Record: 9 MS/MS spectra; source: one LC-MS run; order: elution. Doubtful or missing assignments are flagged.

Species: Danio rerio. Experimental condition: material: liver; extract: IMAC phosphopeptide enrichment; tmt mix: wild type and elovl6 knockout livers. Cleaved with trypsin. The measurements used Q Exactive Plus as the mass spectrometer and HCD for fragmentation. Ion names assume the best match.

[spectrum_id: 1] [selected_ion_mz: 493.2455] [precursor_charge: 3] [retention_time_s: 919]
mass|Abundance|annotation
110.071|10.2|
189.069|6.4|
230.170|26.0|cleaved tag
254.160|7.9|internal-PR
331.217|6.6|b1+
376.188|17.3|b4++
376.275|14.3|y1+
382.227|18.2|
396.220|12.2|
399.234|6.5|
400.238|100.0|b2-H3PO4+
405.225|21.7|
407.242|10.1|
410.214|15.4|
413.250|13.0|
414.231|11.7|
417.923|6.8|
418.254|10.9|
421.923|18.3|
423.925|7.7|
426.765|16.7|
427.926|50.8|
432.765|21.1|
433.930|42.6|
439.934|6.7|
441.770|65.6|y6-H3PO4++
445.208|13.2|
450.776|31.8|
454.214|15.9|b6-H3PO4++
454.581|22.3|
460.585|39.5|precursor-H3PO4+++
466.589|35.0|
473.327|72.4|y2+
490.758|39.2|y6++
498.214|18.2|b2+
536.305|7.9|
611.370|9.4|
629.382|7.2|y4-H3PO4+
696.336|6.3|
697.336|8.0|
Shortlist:
* [TMT6plex]-TS[Phospho]PRSS[Phospho]PK[TMT6plex] [0.85]
* [TMT6plex]-TS[Phospho]PRS[Phospho]SPK[TMT6plex] [0.10]
Modified residues: a TMT 6/10/11-plex tag on the N-terminus, phosphorylation on S2, phosphorylation on S6 and a TMT 6/10/11-plex tag on K8
Protein: Enhancer of mRNA-decapping protein 4 (edc4, Q1LUT1)
Order taken from the database: P3-R4, S5-S6

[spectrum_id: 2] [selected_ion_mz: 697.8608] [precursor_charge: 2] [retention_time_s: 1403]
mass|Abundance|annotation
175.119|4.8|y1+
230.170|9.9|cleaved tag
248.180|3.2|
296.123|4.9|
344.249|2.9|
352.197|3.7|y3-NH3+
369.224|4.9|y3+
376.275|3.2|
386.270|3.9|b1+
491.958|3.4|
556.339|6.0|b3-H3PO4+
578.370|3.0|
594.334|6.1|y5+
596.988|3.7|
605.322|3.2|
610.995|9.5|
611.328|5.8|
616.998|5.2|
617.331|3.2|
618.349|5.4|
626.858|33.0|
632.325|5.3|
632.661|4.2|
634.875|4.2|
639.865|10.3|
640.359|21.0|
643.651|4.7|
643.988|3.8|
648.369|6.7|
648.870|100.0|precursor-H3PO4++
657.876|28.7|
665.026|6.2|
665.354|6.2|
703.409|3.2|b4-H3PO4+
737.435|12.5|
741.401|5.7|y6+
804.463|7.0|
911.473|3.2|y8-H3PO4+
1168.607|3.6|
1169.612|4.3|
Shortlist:
* [TMT6plex]-RTS[Phospho]FPQPPR [0.75]
* [TMT6plex]-RT[Phospho]SFPQPPR [0.20]
Protein: WAS/WASL-interacting protein family member 1a (wipf1a, F1QZL9)

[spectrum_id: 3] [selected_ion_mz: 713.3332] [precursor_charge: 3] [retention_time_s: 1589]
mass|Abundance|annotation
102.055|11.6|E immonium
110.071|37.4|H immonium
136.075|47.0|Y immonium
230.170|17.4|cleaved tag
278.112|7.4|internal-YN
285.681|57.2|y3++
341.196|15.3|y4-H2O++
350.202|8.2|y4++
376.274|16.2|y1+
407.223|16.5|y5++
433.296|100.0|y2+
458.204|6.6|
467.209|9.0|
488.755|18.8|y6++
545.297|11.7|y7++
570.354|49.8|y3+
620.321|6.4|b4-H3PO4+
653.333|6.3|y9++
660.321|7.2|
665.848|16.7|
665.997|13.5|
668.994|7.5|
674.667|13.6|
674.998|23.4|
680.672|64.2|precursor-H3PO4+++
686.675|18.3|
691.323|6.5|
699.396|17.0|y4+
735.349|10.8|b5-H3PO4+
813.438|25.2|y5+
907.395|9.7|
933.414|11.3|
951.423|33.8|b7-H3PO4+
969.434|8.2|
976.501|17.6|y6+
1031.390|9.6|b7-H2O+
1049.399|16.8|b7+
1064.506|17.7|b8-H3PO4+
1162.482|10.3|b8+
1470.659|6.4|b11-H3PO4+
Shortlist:
* [TMT6plex]-GYTS[Phospho]DSEIYNEHGK[TMT6plex] [0.65]
* [TMT6plex]-GYT[Phospho]SDSEIYNEHGK[TMT6plex] [0.30]
Protein: Golgi-specific brefeldin A-resistance guanine nucleotide exchange factor 1 isoform X1 (gbf1, A0AA54CV65)

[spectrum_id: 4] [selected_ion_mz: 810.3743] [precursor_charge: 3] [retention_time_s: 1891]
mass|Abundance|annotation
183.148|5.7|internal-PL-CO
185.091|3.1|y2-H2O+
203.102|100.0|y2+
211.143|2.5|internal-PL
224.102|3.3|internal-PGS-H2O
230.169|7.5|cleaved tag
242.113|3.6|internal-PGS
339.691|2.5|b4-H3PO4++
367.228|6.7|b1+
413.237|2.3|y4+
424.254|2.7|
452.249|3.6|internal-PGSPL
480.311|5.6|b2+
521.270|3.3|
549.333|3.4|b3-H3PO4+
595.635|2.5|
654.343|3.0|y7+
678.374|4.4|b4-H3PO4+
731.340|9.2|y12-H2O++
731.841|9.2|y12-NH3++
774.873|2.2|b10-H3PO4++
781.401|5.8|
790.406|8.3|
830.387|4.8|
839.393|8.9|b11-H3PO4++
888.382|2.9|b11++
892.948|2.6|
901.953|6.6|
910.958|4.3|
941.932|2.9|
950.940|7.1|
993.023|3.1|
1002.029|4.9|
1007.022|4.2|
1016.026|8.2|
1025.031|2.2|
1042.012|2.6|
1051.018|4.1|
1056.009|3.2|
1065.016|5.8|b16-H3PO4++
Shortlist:
* [TMT6plex]-HLS[Phospho]ESSDS[Phospho]GK[TMT6plex]EPGSPLPS [0.30]
* [TMT6plex]-HLS[Phospho]ESS[Phospho]DSGK[TMT6plex]EPGSPLPS [0.30]
* [TMT6plex]-HLS[Phospho]ES[Phospho]SDSGK[TMT6plex]EPGSPLPS [0.20]
Protein: Pancreatic progenitor cell differentiation and proliferation factor A (ppdpfa, Q6PFP3)

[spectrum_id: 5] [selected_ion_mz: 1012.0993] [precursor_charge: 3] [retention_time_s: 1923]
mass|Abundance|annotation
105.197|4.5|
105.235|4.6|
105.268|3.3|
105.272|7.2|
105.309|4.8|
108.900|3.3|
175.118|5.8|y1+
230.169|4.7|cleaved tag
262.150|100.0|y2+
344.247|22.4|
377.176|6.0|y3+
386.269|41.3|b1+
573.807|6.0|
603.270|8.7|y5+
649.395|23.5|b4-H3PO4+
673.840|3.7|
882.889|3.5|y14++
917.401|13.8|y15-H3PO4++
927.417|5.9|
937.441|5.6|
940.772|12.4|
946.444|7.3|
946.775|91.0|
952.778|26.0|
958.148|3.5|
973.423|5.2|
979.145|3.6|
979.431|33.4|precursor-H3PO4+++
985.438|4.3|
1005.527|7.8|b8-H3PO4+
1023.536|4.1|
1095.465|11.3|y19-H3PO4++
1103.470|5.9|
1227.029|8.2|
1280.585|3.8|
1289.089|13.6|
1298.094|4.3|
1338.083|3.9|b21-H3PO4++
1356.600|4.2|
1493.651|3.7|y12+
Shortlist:
* [TMT6plex]-RPPS[Phospho]PSGDS[Phospho]RDYNISSYYPEDSR [0.85]
Modified residues: a TMT 6/10/11-plex tag on the N-terminus, phosphorylation on S4 and phosphorylation on S9
Protein: Tight junction protein ZO-2b isoform X1 (tjp2b, A0AB32U188)
Order taken from the database: P2-S9, R10-D11, Y12-Y18, P19-E20

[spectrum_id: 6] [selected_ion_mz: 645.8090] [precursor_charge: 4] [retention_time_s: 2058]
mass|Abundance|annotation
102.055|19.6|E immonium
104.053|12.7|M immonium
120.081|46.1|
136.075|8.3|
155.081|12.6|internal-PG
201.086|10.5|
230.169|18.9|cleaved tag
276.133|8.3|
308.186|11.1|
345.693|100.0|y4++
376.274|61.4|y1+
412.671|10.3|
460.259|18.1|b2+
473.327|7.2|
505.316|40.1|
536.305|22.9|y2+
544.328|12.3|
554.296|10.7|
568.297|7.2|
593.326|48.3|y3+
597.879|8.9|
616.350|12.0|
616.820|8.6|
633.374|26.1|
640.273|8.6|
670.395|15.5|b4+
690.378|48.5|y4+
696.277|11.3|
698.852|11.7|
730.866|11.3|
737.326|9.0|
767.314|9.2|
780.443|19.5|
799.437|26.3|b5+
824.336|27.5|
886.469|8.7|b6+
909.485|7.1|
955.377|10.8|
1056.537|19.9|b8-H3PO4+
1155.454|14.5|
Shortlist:
* [TMT6plex]-TEPIESTS[Phospho]PPPMAGGEPGC[Carbamidomethyl]K[TMT6plex] [0.70]
* [TMT6plex]-TEPIEST[Phospho]SPPPMAGGEPGC[Carbamidomethyl]K[TMT6plex] [0.15]
Protein: Nuclear receptor coactivator 2 (ncoa2, Q98TW1)

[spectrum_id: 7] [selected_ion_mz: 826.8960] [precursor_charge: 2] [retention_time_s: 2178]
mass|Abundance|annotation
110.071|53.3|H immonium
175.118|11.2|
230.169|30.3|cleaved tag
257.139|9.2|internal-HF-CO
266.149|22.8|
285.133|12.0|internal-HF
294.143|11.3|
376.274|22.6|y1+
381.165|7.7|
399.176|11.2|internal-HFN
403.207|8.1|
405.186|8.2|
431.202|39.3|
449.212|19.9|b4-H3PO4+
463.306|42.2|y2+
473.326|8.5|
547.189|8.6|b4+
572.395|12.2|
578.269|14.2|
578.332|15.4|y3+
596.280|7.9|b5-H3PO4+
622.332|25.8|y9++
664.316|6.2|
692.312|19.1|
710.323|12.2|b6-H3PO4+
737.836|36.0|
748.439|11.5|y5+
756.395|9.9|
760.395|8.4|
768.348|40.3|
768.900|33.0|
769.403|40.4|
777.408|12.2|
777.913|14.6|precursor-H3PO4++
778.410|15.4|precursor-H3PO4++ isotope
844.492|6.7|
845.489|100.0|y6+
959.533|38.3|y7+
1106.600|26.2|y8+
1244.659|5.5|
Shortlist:
* [Acetyl]-T[Phospho]SVHFNPGLDSK[TMT6plex] [0.60]
* [Acetyl]-TS[Phospho]VHFNPGLDSK[TMT6plex] [0.40]
Protein: Transmembrane phosphatase with tensin homology (tpte, F1QG29)

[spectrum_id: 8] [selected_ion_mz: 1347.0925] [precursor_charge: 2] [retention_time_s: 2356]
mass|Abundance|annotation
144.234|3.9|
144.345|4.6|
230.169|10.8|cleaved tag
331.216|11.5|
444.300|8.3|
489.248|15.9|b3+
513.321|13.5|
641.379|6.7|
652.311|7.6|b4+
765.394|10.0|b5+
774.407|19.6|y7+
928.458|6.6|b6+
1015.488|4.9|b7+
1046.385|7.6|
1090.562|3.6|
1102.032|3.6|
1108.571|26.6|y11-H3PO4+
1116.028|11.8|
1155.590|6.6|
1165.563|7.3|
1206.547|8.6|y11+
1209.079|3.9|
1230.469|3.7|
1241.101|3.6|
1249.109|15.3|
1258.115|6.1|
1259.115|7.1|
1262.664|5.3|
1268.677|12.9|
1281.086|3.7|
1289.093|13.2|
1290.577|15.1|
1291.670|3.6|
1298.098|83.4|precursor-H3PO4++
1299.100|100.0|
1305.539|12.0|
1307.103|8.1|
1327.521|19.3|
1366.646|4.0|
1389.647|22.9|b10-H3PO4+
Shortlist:
* [TMT6plex]-GSDYIYSYQT[Phospho]PPAS[Phospho]PSNTLSR [0.85]
Modified residues: a TMT 6/10/11-plex tag on the N-terminus, phosphorylation on T10 and phosphorylation on S14
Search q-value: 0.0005
Protein: Protein MTSS 1 isoform X1 (mtss1, A0AB32TQT7)
Order taken from the database: G1-D3, Y8-T10, P11-S14, P15-R21

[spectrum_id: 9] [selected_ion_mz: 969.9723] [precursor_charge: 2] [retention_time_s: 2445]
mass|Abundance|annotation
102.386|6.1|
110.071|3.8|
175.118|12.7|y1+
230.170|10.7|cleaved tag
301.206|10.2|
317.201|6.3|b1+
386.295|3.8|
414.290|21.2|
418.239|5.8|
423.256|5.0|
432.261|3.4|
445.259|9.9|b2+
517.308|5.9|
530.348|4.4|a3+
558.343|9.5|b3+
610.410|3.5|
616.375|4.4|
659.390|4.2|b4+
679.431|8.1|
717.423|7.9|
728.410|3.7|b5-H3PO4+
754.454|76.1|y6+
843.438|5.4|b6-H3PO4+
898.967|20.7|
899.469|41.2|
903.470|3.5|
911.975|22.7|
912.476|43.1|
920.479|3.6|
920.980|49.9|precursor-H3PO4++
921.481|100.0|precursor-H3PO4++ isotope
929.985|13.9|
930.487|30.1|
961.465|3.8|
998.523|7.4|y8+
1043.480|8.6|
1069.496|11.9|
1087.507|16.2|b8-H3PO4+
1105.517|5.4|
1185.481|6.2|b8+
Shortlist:
* [TMT6plex]-SQLTS[Phospho]DEDPLQQLR [0.98]
Modified residues: a TMT 6/10/11-plex tag on the N-terminus and phosphorylation on S5
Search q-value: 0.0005
Protein: Si:ch211-288g17.4 (si:ch211-288g17.4, F6NMD4)
Order taken from the database: S5-D6, E7-D8, P9-L13